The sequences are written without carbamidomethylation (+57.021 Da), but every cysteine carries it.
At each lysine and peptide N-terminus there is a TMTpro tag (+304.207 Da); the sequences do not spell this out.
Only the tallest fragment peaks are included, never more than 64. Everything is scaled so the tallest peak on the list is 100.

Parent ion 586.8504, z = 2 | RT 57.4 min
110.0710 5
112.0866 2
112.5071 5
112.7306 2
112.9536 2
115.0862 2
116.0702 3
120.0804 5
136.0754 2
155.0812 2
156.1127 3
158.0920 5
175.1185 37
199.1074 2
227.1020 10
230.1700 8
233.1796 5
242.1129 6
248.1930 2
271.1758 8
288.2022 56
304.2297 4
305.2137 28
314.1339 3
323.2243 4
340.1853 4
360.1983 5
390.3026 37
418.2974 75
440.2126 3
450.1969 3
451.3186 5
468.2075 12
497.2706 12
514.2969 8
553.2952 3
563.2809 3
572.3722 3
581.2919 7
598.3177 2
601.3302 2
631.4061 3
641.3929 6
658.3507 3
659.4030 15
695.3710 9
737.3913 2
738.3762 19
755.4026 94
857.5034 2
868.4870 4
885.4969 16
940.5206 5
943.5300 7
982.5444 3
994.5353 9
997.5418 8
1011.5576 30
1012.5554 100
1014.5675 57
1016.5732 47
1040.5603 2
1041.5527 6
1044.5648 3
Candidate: IPGSPEIR (99%)
Modified residues: only the fixed ones; Molecular formula: C46[13C]7H90N12[15N]2O15; Theoretical neutral mass: 1171.6886 Da; Precursor mass error: -2.0 ppm; Matched intensity: 57%; Cleavages seen: 6 of 7; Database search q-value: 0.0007; Protein: Insulin-like growth factor-binding protein 1 (IGFBP1, P08833); Position in protein: 239-246
Identified fragments:
110.0710 5 ?
112.0866 2 imm. R-17
112.5071 5 ?
112.7306 2 ?
112.9536 2 ?
115.0862 2 ?
116.0702 3 ?
120.0804 5 ?
136.0754 2 ?
155.0812 2 int PG
156.1127 3 ?
158.0920 5 y1-17
175.1185 37 y1
199.1074 2 int PE-28
227.1020 10 int PE
230.1700 8 ?
233.1796 5 ?
242.1129 6 int PGS
248.1930 2 ?
271.1758 8 y2-17
288.2022 56 y2
304.2297 4 ?
305.2137 28 whole tag
314.1339 3 int SPE
323.2243 4 ?
340.1853 4 int PEI
360.1983 5 ?
390.3026 37 a1
418.2974 75 b1
440.2126 3 ?
450.1969 3 ?
451.3186 5 ?
468.2075 12 int PGSPE
497.2706 12 y4-17
514.2969 8 y4
553.2952 3 ?
563.2809 3 ?
572.3722 3 b3
581.2919 7 int PGSPEI
598.3177 2 ?
601.3302 2 y5
631.4061 3 a4
641.3929 6 b4-18
658.3507 3 y6
659.4030 15 b4
695.3710 9 ?
737.3913 2 y7-18
738.3762 19 y7-17
755.4026 94 y7
857.5034 2 a6
868.4870 4 ?
885.4969 16 b6
940.5206 5 ?
943.5300 7 ?
982.5444 3 ?
994.5353 9 ?
997.5418 8 ?
1011.5576 30 ?
1012.5554 100 ?
1014.5675 57 ?
1016.5732 47 ?
1040.5603 2 ?
1041.5527 6 ?
1044.5648 3 ?

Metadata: Source species: Homo sapiens. Protein cleavage by trypsin. Fragment spectra were generated by HCD and measured on Orbitrap Exploris 480.